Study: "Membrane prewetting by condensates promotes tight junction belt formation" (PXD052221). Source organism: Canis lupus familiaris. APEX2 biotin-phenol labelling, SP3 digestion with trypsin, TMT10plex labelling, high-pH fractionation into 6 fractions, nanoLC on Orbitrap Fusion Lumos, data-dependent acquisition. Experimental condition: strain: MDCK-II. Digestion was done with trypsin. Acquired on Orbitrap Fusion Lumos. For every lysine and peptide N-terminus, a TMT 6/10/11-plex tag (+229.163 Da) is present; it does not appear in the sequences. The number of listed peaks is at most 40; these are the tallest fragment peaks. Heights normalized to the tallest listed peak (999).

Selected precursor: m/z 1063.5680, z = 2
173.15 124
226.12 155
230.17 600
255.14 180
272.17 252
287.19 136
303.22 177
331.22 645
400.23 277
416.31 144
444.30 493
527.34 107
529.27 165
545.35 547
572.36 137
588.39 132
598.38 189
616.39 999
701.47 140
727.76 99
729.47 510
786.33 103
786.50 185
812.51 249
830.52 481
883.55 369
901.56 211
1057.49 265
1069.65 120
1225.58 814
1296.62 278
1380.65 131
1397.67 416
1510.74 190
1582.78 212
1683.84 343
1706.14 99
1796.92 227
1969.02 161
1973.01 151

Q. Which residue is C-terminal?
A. R (arginine).

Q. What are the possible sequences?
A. TLTALTAPAPQSSEEQPR
Reliability: confident, 99%

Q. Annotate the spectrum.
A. 616.39 is b_4, 1225.58 is y_11, 331.22 is b_1, 230.17 is intact tag, 545.35 is b_3, 729.47 is b_5, 444.30 is b_2, 830.52 is b_6, 1397.67 is y_13, 883.55 is b_7-18, 1296.62 is y_12, 400.23 is y_3, 1057.49 is y_9, 272.17 is y_2, 812.51 is b_6-18, 901.56 is b_7, 1510.74 is y_14, 598.38 is b_4-18, 255.14 is y_2-17, 303.22 is a_1, 529.27 is y_4, 226.12 is int(PQ), 416.31 is a_2, 701.47 is a_5, 588.39 is a_4, 1069.65 is b_9, 527.34 is b_3-18

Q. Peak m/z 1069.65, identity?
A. m/z 1069.65 is labelled b_9, which refers to the first 9 residues (TLTALTAPA), charge 1+.